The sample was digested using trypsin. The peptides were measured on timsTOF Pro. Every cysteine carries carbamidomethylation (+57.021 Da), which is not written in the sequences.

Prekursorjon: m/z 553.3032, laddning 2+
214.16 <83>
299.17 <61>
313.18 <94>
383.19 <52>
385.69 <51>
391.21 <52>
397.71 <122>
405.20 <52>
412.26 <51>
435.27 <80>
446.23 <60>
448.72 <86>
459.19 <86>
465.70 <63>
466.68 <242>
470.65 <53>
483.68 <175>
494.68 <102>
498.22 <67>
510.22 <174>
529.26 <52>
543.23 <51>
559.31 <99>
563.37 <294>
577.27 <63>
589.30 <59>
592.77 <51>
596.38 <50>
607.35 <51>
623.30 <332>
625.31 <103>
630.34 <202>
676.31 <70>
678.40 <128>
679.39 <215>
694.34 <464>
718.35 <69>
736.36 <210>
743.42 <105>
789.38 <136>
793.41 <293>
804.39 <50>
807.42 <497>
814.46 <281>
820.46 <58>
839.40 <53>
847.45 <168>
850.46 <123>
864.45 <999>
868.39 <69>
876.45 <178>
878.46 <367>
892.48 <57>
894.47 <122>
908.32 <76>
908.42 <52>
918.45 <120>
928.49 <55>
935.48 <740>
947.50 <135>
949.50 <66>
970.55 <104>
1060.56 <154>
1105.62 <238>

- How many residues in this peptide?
  11 amino acid residues.

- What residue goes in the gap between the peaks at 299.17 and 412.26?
  The match is leucine or isoleucine (L/I): gap 113.09, residue mass 113.08.

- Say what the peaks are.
  807.42: y7 | 694.34: y6 | 878.46: y8 | 623.30: y5 | 814.46: y8-CH4SO | 630.34: y6-CH4SO | 510.22: y4 | 743.42: y7-CH4SO | 970.55: y10-CH4SO | 559.31: y5-CH4SO | 299.17: b4 | 412.26: b5 | 596.38: b7

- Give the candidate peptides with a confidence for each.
  AGVALALDTM[Oxidation]K (99%)

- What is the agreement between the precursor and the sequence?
  The expected m/z is 553.2997, making the error +6.3 ppm.